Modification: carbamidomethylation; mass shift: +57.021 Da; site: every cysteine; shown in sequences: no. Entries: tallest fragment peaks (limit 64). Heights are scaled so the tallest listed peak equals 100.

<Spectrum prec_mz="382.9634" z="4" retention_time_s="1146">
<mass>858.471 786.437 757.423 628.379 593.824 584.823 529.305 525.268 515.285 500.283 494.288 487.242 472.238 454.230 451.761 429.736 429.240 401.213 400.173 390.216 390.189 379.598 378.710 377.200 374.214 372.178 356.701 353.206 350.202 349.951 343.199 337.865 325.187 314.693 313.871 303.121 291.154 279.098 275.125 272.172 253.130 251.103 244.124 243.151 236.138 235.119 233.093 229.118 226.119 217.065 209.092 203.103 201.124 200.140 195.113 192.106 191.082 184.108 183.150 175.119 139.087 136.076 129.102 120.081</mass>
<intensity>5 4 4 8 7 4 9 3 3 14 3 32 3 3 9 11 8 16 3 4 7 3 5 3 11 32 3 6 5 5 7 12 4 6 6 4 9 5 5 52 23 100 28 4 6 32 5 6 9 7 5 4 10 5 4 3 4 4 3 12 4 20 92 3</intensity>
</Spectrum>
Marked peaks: y(1) 175.119 | y(3)-H2O++ 192.106 | b(2)-H2O 226.119 | b(2) 244.124 | y(2) 272.172 | y(5)++ 314.693 | b(3)-H2O 325.187 | b(3) 343.199 | y(9)+++ 353.206 | p-NH3++++ 378.710 | y(3) 401.213 | y(11)+++ 429.240 | y(7)++ 429.736 | b(4)-H2O 454.230 | b(4) 472.238 | y(4) 500.283 | b(9)++ 515.285 | b(5)-H2O 525.268 | y(9)++ 529.305 | y(10)-H2O++ 584.823 | y(10)++ 593.824 | y(5) 628.379 | y(6) 757.423 | y(7) 858.471
Sequences that fit: {"DKVEAKTEKVEPR": "99%"}
Mods: none | Formula: C65H113N19O23 | Calculated monoisotopic mass: 1527.8257 Da | Termini: one end was not made by the enzyme | Residues whose order the peaks leave open: D1-K2, A5-K6

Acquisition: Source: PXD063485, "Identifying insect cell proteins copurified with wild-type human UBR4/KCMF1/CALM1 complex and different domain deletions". The sample material stems from Trichoplusia ni. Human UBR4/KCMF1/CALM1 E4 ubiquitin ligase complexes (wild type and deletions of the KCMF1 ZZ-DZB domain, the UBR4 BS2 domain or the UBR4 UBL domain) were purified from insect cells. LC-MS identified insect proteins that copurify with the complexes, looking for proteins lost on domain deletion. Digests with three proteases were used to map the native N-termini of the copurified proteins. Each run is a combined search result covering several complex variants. Recorded for this sample: strain: High Five cells; material: purified recombinant human UBR4/KCMF1/CALM1 complex with copurified insect proteins; extract: HisTrap affinity and size-exclusion purification. The digest was prepared with Asp-N. Mass spectrometer Orbitrap Exploris 480, fragmentation HCD.